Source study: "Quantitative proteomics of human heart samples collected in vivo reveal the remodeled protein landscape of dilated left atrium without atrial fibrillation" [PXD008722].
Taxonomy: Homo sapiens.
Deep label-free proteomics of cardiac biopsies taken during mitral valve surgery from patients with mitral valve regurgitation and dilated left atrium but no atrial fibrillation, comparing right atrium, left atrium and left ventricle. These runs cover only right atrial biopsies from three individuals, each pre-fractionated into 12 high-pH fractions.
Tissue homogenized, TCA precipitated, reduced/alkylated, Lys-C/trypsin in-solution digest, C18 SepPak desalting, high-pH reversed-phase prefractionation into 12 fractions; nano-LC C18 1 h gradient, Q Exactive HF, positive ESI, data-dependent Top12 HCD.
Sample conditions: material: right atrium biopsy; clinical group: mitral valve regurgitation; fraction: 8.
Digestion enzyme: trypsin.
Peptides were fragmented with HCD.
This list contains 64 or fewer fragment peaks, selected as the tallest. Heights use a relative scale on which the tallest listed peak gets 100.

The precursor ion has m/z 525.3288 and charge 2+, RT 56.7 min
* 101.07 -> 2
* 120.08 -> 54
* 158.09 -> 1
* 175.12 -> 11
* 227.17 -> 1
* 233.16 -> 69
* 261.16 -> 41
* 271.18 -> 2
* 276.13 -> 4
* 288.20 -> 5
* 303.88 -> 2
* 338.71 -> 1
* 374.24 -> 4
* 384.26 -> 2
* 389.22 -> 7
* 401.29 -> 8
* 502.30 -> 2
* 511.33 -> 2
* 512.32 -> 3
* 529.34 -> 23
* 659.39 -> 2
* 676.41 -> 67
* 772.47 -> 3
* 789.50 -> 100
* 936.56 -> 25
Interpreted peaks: y1+ +R = 175.12, y2+ +L = 288.20, y3+ +L = 401.29, y4+ +Q = 529.34, y5+ +F = 676.41, y5++ = 338.71, y6+ +L = 789.50, y7+ +F = 936.56, b2+ +LF = 261.16, b3+ +L = 374.24, y1-NH3+ = 158.09, y2-NH3+ = 271.18, y3-NH3+ = 384.26, y4-H2O+ = 511.33, y4-NH3+ = 512.32, y5-NH3+ = 659.39, y6-NH3+ = 772.47, a2+ = 233.16, internal LL = 227.17, internal FQ = 276.13, internal LFQ = 389.22, internal LFQL = 502.30, imm. Q = 101.07, imm. F = 120.08
Proposed peptides: {"LFLFQLLR": "99%"}
Backbone bonds with an ion: 7 of 7